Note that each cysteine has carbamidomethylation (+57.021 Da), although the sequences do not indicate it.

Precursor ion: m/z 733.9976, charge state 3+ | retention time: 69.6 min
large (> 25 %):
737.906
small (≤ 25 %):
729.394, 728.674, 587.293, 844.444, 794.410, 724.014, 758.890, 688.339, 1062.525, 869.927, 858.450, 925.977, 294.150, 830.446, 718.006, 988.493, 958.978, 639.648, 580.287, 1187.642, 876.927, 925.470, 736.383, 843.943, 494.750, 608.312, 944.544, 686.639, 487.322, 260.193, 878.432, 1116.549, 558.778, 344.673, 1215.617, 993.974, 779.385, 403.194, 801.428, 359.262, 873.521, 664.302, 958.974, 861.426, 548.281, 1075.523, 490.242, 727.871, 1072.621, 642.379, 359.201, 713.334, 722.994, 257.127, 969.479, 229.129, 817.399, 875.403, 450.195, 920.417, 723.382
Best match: AAAM[+15.9949]DAPVDLEDAFSPGVLEK, carrying a calcium ion in place of two protons (+37.947 Da) at an undetermined site (prob. 40%) or another sequence or form (prob. 60%)
Annotation: 642.379 (y6); 686.639 (y19 3+); 920.417 (y17 2+)

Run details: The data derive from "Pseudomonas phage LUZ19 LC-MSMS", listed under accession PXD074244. The biological material was derived from Pseudomonas phage LUZ19. Proteins were cut into peptides with trypsin. Acquired on impact II.